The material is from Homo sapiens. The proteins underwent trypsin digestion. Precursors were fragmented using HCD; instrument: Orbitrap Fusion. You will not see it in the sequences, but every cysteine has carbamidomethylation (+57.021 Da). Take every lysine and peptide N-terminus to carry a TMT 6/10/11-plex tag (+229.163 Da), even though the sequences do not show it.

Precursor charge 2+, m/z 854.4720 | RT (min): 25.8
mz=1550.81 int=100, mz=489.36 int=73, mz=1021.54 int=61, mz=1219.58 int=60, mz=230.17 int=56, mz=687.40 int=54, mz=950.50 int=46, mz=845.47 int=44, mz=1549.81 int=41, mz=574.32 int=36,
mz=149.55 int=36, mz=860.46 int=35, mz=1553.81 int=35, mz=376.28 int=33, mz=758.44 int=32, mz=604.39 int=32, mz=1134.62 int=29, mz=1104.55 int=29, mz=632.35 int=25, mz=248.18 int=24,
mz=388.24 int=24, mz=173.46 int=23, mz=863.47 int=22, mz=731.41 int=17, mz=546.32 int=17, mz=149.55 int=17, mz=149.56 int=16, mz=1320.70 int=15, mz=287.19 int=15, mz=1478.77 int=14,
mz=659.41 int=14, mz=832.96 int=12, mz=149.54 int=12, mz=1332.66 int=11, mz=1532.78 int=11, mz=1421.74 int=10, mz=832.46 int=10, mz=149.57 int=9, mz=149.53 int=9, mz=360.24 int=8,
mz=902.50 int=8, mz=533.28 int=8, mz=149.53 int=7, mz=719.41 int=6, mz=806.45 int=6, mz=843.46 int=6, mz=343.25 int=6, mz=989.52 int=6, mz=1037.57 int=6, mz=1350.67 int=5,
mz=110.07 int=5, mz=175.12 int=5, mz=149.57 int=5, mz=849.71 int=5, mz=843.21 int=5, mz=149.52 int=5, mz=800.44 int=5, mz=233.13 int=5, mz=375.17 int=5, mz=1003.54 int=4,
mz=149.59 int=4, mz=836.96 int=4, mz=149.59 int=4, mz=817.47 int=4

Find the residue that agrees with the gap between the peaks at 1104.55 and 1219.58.
The match is aspartate (D): gap 115.03, residue mass 115.03.

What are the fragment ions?
y2 489.36; y8 1021.54; b10 1219.58; intact tag 230.17; b4 687.40; y7 950.50; b6 845.47; b3 574.32; y1 376.28; b5 758.44; y3 604.39; y9 1134.62; b9 1104.55; b2 388.24; y6 863.47; a3 546.32; y10 1320.70; b1 287.19; a4 659.41; b11 1332.66; y11 1421.74; a2 360.24; b7 902.50; y4 719.41; y5 806.45; b8 989.52; y8-H2O 1003.54; a6 817.47

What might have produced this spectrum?
GTWLASGSDDLK
P(correct): 0.99
Could also be: none

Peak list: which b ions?
b1, b2, b3, b4, b5, b6, b7, b8, b9, b10 and b11.

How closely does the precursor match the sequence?
The theoretical value, m/z 854.4695, yields a relative error of +2.9 ppm.

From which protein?
DDB1- and CUL4-associated factor 8 (DCAF8, Q5TAQ9), residues 205 to 216.